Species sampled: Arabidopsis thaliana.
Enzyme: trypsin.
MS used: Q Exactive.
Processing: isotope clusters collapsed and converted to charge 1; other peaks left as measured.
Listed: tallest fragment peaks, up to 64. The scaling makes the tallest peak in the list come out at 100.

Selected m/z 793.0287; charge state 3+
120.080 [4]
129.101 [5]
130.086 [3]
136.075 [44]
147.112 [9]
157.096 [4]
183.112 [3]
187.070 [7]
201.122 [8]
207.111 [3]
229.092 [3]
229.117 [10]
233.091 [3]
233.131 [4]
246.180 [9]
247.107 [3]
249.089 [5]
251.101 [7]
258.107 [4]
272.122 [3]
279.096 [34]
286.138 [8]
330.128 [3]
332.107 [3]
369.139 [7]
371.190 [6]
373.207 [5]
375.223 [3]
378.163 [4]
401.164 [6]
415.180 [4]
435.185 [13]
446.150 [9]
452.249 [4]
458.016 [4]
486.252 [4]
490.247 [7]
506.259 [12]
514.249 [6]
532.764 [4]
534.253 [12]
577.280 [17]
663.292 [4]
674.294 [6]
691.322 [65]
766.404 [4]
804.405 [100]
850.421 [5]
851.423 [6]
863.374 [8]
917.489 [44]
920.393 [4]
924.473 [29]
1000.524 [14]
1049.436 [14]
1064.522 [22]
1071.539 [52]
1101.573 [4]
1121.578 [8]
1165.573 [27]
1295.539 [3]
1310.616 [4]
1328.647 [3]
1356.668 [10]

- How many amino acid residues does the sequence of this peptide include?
  A total of 21 residues.

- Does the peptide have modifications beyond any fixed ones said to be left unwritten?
  Yes, the peptide carries oxidation on M13.

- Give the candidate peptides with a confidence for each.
  YDVGVEEAGEYTM(ox)ILNSDEVK - very strong

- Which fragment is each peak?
  y1 = 147.112; y2 = 246.180; y3 = 375.223; y4 = 490.247; y5 = 577.280; y6 = 691.322; y7 = 804.405; y8 = 917.489; y9 = 1064.522; y9^2 = 532.764; y10 = 1165.573; b2 = 279.096; b3 = 378.163; b4 = 435.185; b5 = 534.253; b6 = 663.292; b8 = 863.374; b9 = 920.393; b10 = 1049.436; y1-H2O = 129.101; y1-NH3 = 130.086; y6-NH3 = 674.294; y9-CH4SO = 1000.524; y10-CH4SO = 1101.573; y11-H2O = 1310.616; b12-H2O = 1295.539; a2 = 251.101; a5 = 506.259; int(VG) = 157.096; int(GE) = 187.070; int(VE-CO) = 201.122; int(VE) = 229.117; int(TM(ox)) = 249.089; int(EAG) = 258.107; int(DVG) = 272.122; int(GVE) = 286.138; int(EEA) = 330.128; int(SDE) = 332.107; int(DVGV) = 371.190; int(GVEE) = 415.180; int(NSDE) = 446.150; imm Y = 136.075

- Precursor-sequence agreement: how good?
  Against the calculated m/z of 793.0299, the error is -1.5 ppm.

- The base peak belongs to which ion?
  The ion at m/z 804.405 is y7, corresponding to the last 7 residues (LNSDEVK), charge 1+.

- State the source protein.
  1,4-alpha-glucan-branching enzyme 3, chloroplastic/amyloplastic (SBE3, D2WL32), residues 831 to 851 (shared; other genes: 3).